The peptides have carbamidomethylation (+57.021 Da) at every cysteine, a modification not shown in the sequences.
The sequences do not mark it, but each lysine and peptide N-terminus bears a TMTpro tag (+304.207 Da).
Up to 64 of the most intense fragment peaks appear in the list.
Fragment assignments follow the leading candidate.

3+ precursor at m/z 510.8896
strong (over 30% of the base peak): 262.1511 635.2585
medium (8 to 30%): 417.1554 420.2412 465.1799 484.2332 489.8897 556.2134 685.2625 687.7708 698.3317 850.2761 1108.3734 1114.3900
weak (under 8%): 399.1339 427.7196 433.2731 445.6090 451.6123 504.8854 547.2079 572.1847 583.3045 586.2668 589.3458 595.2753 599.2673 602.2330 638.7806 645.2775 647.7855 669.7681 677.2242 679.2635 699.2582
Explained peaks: 262.1511 [y2], 420.2412 [b1], 427.7196 [b4^2], 504.8854 [prec-18^3], 547.2079 [y8-18^2], 556.2134 [y8^2], 572.1847 [int(DRGY[Phospho])], 583.3045 [b2], 635.2585 [b7^2], 669.7681 [b8-18^2], 677.2242 [y5], 698.3317 [b3]
Top hit: DYDRGY[Phospho]DSR [very likely]
Formula: C55[13C]7H93N16[15N]2O25P; Precursor mass error: -0.2 ppm; Intensity explained: 53%; From protein: Eukaryotic translation initiation factor 4B (EIF4B, P23588); Precursor neutral mass: 1529.647 Da; Residues the ladder does not order: G5-D7, S8-R9

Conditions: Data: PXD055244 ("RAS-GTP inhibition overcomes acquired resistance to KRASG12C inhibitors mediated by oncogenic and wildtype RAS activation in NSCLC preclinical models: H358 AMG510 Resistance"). Taxonomy: Homo sapiens. Recorded for this sample: strain: NCI-H358; material: cells; mixed: parental and AMG510-resistant cells, untreated or AMG510-treated, 3 replicates each. enzyme=trypsin. The data come from Q Exactive.